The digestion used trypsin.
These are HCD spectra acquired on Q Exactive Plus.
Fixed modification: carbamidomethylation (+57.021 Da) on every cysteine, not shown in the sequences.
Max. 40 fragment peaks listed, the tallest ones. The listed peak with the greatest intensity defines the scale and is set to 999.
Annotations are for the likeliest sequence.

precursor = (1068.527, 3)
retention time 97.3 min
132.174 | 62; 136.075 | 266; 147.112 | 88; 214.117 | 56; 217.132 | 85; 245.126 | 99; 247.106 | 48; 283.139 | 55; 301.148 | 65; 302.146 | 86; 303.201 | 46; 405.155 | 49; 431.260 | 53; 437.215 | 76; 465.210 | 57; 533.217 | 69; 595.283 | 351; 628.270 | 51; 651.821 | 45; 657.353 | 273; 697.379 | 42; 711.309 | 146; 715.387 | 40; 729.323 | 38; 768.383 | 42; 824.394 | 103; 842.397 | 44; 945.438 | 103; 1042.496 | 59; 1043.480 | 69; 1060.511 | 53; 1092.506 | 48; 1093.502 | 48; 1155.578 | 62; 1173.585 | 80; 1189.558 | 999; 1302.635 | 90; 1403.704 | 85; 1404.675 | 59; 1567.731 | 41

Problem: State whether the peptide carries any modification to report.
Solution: No reportable modification.

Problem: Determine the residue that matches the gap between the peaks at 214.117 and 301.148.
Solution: Observed difference: 87.031. Matching residue: serine (S). Residue mass: 87.032.

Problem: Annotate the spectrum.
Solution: 147.112 -> y1 +K | 303.201 -> y3 +GV | 431.260 -> y4 +Q | 657.353 -> y6 +PE | 945.438 -> y8 +CQ | 1092.506 -> y9 +F | 1189.558 -> y10 +P | 595.283 -> y10²⁺ | 1302.635 -> y11 +L | 651.821 -> y11²⁺ | 214.117 -> b2 +VN | 301.148 -> b3 +S | 715.387 -> b7 | 1060.511 -> b10 +DTE | 1173.585 -> b11 +L | 768.383 -> y7-NH3 | 283.139 -> b3-H2O | 697.379 -> b7-H2O | 1042.496 -> b10-H2O | 1043.480 -> b10-NH3 | 1155.578 -> b11-H2O | 217.132 -> int. PF-CO | 245.126 -> int. PF | 302.146 -> int. PFG | 405.155 -> int. PFC | 465.210 -> int. PFGY | 533.217 -> int. PFCQ | 628.270 -> int. PFGYY | 729.323 -> int. PFGYYT | 136.075 -> Y immonium | 1093.502 -> y9 M+1

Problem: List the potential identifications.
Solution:
  VNSLTSIDTELPFGYYTLPFCQPEQGVK, 0.99

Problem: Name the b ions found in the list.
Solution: b2, b3, b7, b10 and b11.

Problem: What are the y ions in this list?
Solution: y1, y3, y4, y6, y8, y9, y10 and y11.